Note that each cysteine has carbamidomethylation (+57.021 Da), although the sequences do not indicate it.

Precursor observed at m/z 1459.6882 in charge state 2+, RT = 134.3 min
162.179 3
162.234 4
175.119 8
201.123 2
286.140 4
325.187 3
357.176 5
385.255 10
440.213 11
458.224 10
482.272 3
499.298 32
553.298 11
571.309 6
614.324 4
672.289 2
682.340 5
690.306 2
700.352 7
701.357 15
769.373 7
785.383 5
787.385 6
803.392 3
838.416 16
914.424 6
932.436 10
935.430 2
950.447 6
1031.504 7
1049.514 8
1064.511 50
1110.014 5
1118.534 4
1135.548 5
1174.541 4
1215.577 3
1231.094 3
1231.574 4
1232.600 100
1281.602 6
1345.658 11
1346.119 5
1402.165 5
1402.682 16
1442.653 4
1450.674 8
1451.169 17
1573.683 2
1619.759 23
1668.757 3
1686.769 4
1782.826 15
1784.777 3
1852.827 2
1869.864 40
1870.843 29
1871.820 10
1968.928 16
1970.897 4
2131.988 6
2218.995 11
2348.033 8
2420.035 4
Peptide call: DLGATIESYVSYCGGLPAPEHSDNPLR
Confidence in the match: 0.99
Chemical formula: C126H192N34O44S; Calculated mass: 2917.3552 Da; Error: +2.3 ppm; Intensity explained: 79%; Cleavages seen: 21 of 26; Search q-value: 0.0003; Neutral mass: 2917.362 Da
Peak identities:
ion	m/z
y11	1232.600
y9	1064.511
y17	1869.864
y4	499.298
y15	1619.759
p-NH3++	1451.169
y18	1968.928
y7	838.416
y16	1782.826
y6	701.357
b5-H2O	440.213
b6-H2O	553.298
b9-H2O	932.436
b5	458.224
y3	385.255
p-H2O++	1450.674
y1	175.119
b10	1049.514
b8-H2O	769.373
b10-H2O	1031.504
b7	700.352
y23++	1281.602
b9	950.447
y19	2131.988
b8	787.385
b6	571.309
b4	357.176
y10	1135.548
y20++	1110.014
y26++	1402.165
b7-H2O	682.340
b3	286.140
y5	614.324
b11-H2O	1118.534
y21++	1174.541
b16	1686.769
y11-NH3	1215.577
y4-NH3	482.272
int(NPL)	325.187
b16-H2O	1668.757
y17++	935.430
b15	1573.683
y17-NH3	1852.827
a2	201.123

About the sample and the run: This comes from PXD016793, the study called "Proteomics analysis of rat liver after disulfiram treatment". Source organism: Rattus norvegicus. Recorded for this sample: strain: Sprague-Dawley; material: liver; treatment: none (standard diet alone); dose: 0 mg/kg body weight; medium: standard diet; time: 12 weeks. Enzyme: trypsin. Fragmentation by HCD; spectra measured on Q Exactive.